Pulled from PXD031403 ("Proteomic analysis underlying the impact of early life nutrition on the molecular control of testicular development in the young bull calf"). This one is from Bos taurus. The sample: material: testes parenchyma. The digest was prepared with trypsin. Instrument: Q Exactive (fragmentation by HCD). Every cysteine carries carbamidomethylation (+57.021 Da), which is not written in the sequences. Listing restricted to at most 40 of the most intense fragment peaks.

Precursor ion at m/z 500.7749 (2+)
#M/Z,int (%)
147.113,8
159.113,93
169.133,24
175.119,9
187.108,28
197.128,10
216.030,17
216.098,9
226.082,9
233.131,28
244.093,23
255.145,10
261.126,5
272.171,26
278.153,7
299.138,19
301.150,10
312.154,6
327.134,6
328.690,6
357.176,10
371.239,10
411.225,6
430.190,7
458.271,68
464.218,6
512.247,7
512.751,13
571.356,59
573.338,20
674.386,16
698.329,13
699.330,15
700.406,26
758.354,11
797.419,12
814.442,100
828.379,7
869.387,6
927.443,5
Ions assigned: y1 +R 175.119, y2 +P 272.171, y3 +V 371.239, y4 +S 458.271, y5 +L 571.356, y7 +NE 814.442, b2 +SV 187.108, b3 +N 301.150, b4 +E 430.190, y2-NH3 255.145, y7-NH3 797.419, a2 159.113, internal VP-CO 169.133, internal VP 197.128, internal NE-CO 216.098, internal NE-H2O 226.082, internal NE 244.093, internal NEL 357.176
Suggested sequence: SVNELSVPR
Estimated probability: 0.99
Molecular formula: C42H73N13O15 | Share of listed intensity explained: 67% | Cleavages seen: 7 of 8 | Protein: Mitochondrial carnitine/acylcarnitine carrier protein (SLC25A20, Q3SZA4) | Position in protein: 203-211 | Organism: Bos taurus | Neutral mass: 999.535 Da